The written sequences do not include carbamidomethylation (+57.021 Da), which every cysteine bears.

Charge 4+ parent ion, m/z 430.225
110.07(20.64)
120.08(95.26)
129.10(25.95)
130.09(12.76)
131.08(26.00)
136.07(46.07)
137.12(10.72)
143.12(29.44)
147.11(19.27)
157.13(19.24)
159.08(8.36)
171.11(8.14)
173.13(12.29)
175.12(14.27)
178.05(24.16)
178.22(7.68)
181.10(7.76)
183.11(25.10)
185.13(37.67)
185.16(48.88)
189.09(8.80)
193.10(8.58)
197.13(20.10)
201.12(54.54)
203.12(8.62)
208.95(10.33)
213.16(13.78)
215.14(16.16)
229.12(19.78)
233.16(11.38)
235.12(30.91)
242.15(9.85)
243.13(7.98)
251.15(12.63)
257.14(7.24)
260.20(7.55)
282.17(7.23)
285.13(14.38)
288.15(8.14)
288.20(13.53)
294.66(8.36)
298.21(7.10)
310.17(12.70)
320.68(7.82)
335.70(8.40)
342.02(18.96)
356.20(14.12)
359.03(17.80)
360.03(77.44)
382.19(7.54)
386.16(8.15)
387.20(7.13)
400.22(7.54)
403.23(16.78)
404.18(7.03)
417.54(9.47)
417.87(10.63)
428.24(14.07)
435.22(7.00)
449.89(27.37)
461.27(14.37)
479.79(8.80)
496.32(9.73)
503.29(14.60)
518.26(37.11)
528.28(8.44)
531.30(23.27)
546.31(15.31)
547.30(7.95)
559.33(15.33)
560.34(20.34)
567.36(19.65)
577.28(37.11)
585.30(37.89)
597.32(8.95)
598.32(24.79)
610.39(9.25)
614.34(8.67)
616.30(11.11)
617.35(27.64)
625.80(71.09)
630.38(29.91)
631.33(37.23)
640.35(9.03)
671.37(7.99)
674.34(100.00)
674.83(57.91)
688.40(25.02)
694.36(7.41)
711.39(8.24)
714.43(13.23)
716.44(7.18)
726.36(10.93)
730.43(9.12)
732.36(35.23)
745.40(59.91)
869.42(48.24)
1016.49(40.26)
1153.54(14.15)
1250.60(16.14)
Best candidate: VLSAPPHFHFGQTNR[+10.0083]
Est. probability: 99%
PTMs: a heavy SILAC label on R15; Formula: C72[13C]6H114N20[15N]4O20; Matched intensity: 29%; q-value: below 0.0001; Protein match: Elongation factor 1-gamma (EEF1G, P26641); Location: 31-45; Protein's organism: Homo sapiens; Measured neutral mass: 1716.871 Da; Order taken from the database: V1-L2, S3-A4, T13-N14
Fragment assignments:
* 120.08 = immonium F
* 625.80 = y10++
* 185.16 = a2
* 869.42 = y7
* 1016.49 = y8
* 585.30 = y5
* 185.13 = y1
* 577.28 = y9++
* 732.36 = y6
* 449.89 = y11+++
* 110.07 = immonium H
* 1250.60 = y10
* 1153.54 = y9
* 213.16 = b2
* 616.30 = PPHFH internal
* 417.87 = y10+++ M+1
* 417.54 = y10+++
* 528.28 = y4
* 400.22 = y3
* 435.22 = y7++

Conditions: Organism of origin: Homo sapiens. Digest: trypsin. Instrument = Orbitrap Fusion Lumos; fragmentation = HCD.